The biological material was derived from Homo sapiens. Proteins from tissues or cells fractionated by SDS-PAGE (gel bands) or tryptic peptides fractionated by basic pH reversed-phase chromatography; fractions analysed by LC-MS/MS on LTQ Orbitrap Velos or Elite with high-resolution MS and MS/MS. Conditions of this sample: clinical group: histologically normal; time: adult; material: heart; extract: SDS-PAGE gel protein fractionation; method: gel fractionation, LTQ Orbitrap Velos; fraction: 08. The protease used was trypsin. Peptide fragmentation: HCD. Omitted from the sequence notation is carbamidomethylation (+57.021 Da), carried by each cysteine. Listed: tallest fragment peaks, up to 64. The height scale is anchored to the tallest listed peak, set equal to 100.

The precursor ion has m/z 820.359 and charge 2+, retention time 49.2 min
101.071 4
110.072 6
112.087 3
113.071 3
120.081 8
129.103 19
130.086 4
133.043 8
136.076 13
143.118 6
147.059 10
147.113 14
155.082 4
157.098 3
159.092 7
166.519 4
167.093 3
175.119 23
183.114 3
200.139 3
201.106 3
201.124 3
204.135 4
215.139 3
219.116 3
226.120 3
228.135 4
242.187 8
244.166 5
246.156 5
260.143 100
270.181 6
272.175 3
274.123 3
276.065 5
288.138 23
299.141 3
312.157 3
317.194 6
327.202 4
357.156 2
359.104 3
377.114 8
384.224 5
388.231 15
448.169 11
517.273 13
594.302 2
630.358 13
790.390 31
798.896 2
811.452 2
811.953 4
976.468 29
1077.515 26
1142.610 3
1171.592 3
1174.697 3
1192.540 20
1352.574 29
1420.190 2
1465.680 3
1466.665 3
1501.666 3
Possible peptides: {"[+43.0058]-MLCDTWCIEAAAR": 0.99}
Modifications: carbamylation on the N-terminus; Chemical formula: C67H106N20O22S3; Monoisotopic mass: 1638.6953 Da; Protein: Very long-chain specific acyl-CoA dehydrogenase, mitochondrial (ACADVL, P49748); Location: 601-613; Taxon: Homo sapiens; Stretches of unproven order: M1-L2
Annotation: Imm-R-NH3 = 112.09, Imm-C(cam) = 133.04, a1 = 147.06, Imm-W = 159.09, y1 = 175.12, y2 = 246.16, a2 = 260.14, LC internal = 274.12, CD internal = 276.07, b2 = 288.14, y3 = 317.19, CDT-H2O internal = 359.10, CDT internal = 377.11, y4 = 388.23, b3 = 448.17, y5 = 517.27, y6 = 630.36, y7 = 790.39, y8 = 976.47, y9 = 1077.52, y10 = 1192.54, y11 = 1352.57